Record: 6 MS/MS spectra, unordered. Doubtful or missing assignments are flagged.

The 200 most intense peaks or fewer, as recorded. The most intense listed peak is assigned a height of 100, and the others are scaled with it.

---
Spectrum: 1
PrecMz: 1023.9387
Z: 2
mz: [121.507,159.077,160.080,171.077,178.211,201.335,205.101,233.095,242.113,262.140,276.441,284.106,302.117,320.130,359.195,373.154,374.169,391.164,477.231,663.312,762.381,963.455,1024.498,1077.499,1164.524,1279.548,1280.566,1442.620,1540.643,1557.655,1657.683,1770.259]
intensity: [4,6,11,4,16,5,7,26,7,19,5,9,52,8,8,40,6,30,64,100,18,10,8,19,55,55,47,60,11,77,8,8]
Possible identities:
- MTSAVDYN[+0.9840]SNSNVWSQDK (0.99)
Precursor mass error: -0.4 ppm
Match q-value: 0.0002
Labelled peaks: y2+ 262.140 | y4+ 477.231 | y5+ 663.312 | y6+ 762.381 | y8+ 963.455 | y9+ 1077.499 | y10+ 1164.524 | y11+ 1279.548 | y12+ 1442.620 | y13+ 1557.655 | b2+ 233.095 | b3+ 320.130 | b4+ 391.164 | b15+ 1657.683 | b3-H2O+ 302.117 | b4-H2O+ 373.154 | a2+ 205.101 | internal SA 159.077 | internal TSAV 359.195

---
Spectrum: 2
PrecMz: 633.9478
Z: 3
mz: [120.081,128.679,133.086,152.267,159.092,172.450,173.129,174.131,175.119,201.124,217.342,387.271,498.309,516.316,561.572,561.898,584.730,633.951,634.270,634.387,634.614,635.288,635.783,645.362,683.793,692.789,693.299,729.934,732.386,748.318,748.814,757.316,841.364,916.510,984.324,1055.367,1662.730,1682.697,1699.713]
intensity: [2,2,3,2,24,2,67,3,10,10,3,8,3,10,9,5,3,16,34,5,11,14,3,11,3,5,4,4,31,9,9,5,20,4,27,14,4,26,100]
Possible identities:
- SIWEDGEEALSEEVLR plus a calcium ion in place of two protons (+37.947 Da), site not determined (0.90)
Labelled peaks: y1+ 175.119 | y3+ 387.271 | y4+ 516.316 | y5+ 645.362 | y6+ 732.386 | y8+ 916.510 | y12++ 692.789 | y13++ 757.316 | y14+ 1699.713 | b2+ 201.124 | b8+ 984.324 | b9+ 1055.367 | y4-H2O+ 498.309 | y12-H2O++ 683.793 | y13-H2O++ 748.318 | y14-NH3+ 1682.697 | y14-H2O++ 841.364 | a2+ 173.129 | parent+++ 633.951 | imm. W 159.092 | a2+ isotope 174.131 | y13-H2O++ isotope 748.814

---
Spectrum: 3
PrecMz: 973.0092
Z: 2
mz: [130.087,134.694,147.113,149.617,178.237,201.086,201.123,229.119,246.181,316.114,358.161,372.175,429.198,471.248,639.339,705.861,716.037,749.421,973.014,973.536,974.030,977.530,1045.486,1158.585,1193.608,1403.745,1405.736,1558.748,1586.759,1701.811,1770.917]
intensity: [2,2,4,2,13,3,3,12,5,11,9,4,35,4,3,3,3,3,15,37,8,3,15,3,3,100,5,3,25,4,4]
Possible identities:
- LDEAIPLSEVEPAAEIVK with a sodium ion in place of a proton (+21.982 Da); the site is not settled (0.90)
Labelled peaks: y1+ 147.113 | y2+ 246.181 | y7+ 749.421 | y9+ 977.530 | y11+ 1193.608 | y13+ 1403.745 | b2+ 229.119 | b3+ 358.161 | b4+ 429.198 | b6+ 639.339 | b15+ 1586.759 | y1-NH3+ 130.087 | a2+ 201.123 | parent++ 973.014 | internal EA 201.086 | internal DEA 316.114

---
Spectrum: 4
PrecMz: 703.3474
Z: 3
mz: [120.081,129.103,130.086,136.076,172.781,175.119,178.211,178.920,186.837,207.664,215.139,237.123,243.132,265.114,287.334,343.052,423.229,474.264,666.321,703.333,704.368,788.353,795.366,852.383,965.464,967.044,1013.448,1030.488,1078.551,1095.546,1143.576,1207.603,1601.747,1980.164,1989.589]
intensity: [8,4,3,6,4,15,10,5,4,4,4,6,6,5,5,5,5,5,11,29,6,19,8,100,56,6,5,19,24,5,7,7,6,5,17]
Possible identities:
- [+43.0058]-KGESQTNIEILGEQDFTR (0.90)
Precursor mass error: +1.0 ppm
Labelled peaks: y1+ 175.119 | y3+ 423.229 | y5+ 666.321 | y6+ 795.366 | y7+ 852.383 | y8+ 965.464 | y9+ 1078.551 | y10+ 1207.603 | b7+ 788.353 | b9+ 1030.488 | b10+ 1143.576 | b9-NH3+ 1013.448 | internal IE-CO 215.139 | internal IE 243.132 | imm. F 120.081

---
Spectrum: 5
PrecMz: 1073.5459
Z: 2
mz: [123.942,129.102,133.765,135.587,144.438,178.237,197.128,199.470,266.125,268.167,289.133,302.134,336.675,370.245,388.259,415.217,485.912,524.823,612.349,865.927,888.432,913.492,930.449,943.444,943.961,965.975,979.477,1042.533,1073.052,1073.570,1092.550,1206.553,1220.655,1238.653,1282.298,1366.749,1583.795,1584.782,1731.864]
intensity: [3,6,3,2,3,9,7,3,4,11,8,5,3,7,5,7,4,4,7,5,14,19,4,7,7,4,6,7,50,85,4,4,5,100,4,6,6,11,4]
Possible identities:
- ITAEFGC[+57.0215]KPVEGMLSHQLK picked at isotope +1 (0.99)
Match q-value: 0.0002
Labelled peaks: y3+ 388.259 | y5+ 612.349 | y8+ 913.492 | y9+ 1042.533 | y11+ 1238.653 | y12+ 1366.749 | y14+ 1583.795 | y15++ 865.927 | y16++ 930.449 | y17++ 965.975 | b4+ 415.217 | b17++ 943.444 | y1-H2O+ 129.102 | y3-H2O+ 370.245 | y11-H2O+ 1220.655 | b2-H2O+ 197.128 | b3-H2O+ 268.167 | internal HQ 266.125 | internal C[+57.0215]K 289.133 | internal TAE 302.134

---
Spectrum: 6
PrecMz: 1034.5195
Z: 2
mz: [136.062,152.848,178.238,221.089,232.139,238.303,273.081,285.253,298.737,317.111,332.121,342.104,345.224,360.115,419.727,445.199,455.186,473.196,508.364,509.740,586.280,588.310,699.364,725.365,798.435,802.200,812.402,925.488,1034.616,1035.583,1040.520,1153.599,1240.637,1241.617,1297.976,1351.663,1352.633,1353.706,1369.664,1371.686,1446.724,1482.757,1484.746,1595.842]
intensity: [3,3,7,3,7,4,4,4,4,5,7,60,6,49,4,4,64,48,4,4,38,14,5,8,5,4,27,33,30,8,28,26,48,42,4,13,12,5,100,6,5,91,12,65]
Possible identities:
- [+43.0058]-DNSLLLESLDLSHNEIGR (0.70)
- [+43.0058]-DNSILLESLDLSHNEIGR (0.15)
Leucine and isoleucine cannot be told apart here.
Labelled peaks, taking the likeliest candidate: y2+ 232.139 | y3+ 345.224 | y5+ 588.310 | y6+ 725.365 | y7+ 812.402 | y8+ 925.488 | y9+ 1040.520 | y10+ 1153.599 | y11+ 1240.637 | y12+ 1369.664 | y13+ 1482.757 | y14+ 1595.842 | y14++ 798.435 | b2+ 273.081 | b3+ 360.115 | b4+ 473.196 | b5+ 586.280 | b6+ 699.364 | y12-H2O+ 1351.663 | y12-NH3+ 1352.633 | b3-H2O+ 342.104 | b4-H2O+ 455.186 | a3+ 332.121

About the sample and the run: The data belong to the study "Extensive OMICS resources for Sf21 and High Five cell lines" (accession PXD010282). Species in the dataset: Spodoptera frugiperda and Trichoplusia ni. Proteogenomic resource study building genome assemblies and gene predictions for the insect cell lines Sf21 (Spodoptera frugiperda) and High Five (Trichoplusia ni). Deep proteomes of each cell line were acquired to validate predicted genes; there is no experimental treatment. Protease used: trypsin. Note that fragments of known charge are reported as if singly charged.